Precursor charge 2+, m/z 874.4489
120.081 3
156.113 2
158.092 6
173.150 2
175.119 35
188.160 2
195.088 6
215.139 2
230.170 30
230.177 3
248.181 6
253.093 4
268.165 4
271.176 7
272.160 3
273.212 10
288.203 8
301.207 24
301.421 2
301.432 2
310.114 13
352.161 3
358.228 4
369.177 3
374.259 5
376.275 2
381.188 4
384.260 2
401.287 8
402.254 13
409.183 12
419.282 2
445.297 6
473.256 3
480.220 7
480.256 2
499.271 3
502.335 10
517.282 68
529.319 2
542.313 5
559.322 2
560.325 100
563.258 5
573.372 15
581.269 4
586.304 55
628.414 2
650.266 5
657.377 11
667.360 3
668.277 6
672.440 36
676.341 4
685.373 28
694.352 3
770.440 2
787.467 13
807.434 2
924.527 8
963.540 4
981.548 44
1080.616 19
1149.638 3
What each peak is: b3 (517.28), y9 (981.55), y6 (672.44), y1 (175.12), cleaved tag (230.17), b1 (301.21), y10 (1080.62), y5 (573.37), internal-GHD (310.11), y7 (787.47), b2 (402.25), internal-VGHD (409.18), y4 (502.34), a1 (273.21), y8 (924.53), y3 (401.29), y2 (288.20), y2-NH3 (271.18), y1-NH3 (158.09), b4 (668.28), internal-GH (195.09), a2 (374.26), b4-H2O (650.27), internal-HD (253.09), y9-H2O (963.54), b3-H2O (499.27), internal-HDV (352.16), internal-VAT (272.16), y7-NH3 (770.44), y3-NH3 (384.26), internal-TL (215.14)
Matches:
1. [TMT6plex]-ATDC[Trioxidation]VGHDVATLLR	0.90
Mods: a TMT 6/10/11-plex tag on the N-terminus and trioxidation on C4 | Monoisotopic mass: 1746.8773 Da | Error: +3.4 ppm | Share of listed intensity explained: 59% | Backbone bonds with an ion: 13 of 13 | Organism: Mus musculus | Precursor neutral mass: 1746.883 Da

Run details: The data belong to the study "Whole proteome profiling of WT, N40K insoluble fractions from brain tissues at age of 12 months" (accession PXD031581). Sample from Mus musculus. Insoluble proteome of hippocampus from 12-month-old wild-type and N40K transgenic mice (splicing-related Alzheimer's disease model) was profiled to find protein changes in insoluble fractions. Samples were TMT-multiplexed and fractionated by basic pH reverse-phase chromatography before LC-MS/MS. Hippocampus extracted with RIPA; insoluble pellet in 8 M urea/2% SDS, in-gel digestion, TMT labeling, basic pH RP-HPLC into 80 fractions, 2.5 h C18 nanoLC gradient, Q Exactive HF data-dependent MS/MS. The sample: run type: fraction series; material: hippocampus; time: 12 months of age; extract: RIPA-insoluble fraction (8 M urea, 2% SDS); tmt mix: wild type and N40K transgenic; fraction: 33. Protein digestion was performed with trypsin. Note that the data were acquired on Q Exactive HF with HCD fragmentation.